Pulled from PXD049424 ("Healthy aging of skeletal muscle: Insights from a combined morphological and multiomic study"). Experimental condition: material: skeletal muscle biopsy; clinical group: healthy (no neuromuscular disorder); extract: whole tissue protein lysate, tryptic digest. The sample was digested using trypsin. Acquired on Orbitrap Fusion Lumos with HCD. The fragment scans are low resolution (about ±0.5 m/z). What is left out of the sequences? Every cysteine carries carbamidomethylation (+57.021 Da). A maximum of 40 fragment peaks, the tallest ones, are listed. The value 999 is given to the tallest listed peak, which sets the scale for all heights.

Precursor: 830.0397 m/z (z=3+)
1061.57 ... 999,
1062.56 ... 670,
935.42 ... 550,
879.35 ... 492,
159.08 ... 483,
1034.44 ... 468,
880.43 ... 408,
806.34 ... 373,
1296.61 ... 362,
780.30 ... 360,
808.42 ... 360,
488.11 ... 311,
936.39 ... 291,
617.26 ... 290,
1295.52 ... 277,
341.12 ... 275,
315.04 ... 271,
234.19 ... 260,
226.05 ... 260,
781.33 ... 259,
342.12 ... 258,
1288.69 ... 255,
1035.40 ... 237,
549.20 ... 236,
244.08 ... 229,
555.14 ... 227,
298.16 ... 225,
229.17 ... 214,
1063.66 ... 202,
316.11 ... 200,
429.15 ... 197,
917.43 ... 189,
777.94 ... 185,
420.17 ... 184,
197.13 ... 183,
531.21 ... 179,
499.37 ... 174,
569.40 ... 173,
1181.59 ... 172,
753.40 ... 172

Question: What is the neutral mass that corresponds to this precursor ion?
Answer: It is 2487.097 Da, since (m/z − 1.00728) × 3 gives that value.

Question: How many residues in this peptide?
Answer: 20 residues long.

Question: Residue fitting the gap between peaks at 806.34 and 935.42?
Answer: The difference is 129.08, which corresponds to glutamate (E), residue mass 129.04.

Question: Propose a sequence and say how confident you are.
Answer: PQDFEYVWQNFVEQEEGESK
Confidence in the match: 99%

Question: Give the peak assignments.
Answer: 159.08 [immonium W]; 226.05 [b2]; 234.19 [y2]; 341.12 [b3]; 420.17 [y4]; 488.11 [b4]; 531.21 [y5-H2O]; 549.20 [y5]; 617.26 [b5]; 780.30 [b6]; 806.34 [y7]; 879.35 [b7]; 917.43 [y8-H2O]; 935.42 [y8]; 1034.44 [y9]; 1035.40 [y9 13C]; 1181.59 [y10]; 1295.52 [y11]

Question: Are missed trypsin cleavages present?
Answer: No.

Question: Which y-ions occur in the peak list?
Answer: y2, y4, y5, y7, y8, y9, y10 and y11.

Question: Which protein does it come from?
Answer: C->U-editing enzyme APOBEC-2 (APOBEC2, Q9Y235), residues 181 to 200.